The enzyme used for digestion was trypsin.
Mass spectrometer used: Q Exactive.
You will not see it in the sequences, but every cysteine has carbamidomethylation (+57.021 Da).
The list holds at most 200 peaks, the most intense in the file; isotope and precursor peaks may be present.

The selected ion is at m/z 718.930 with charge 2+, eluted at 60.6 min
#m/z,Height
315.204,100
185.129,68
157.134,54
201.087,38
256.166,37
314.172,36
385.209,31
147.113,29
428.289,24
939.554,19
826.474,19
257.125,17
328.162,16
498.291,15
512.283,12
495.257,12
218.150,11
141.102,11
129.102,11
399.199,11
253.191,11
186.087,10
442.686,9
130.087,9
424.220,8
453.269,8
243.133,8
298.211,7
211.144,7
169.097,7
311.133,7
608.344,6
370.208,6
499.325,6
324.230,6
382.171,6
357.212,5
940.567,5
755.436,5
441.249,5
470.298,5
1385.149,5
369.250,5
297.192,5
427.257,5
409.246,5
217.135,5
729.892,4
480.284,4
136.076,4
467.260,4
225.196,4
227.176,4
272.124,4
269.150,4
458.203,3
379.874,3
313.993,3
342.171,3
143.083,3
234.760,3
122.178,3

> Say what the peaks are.
129.102 y1-H2O+, 130.087 y1-NH3+, 141.102 int PA-CO, 143.083 int AA, 147.113 y1+, 157.134 a2+, 169.097 int PA, 185.129 b2+, 186.087 int AN, 201.087 int AE, 211.144 int LP, 218.150 y2+, 227.176 int LL, 243.133 int EL, 256.166 b3+, 257.125 int AAN, 297.192 y3-H2O+, 298.211 int LLA, 314.172 int LAE, 315.204 y3+, 328.162 int AANA, 357.212 a4+, 369.250 int LLAA, 370.208 int LAAN, 385.209 b4+, 427.257 int LAEL, 428.289 y4+, 470.298 a5+, 480.284 b5-H2O+, 498.291 b5+, 499.325 y5+, 755.436 y8+, 826.474 y9+, 939.554 y10+

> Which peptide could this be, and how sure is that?
ALAELLAANAALPAK
Certainty: 99%
Alternatives: nothing close

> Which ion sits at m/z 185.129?
m/z 185.129 is due to b2+, that is, the first 2 residues (AL), charge 1+.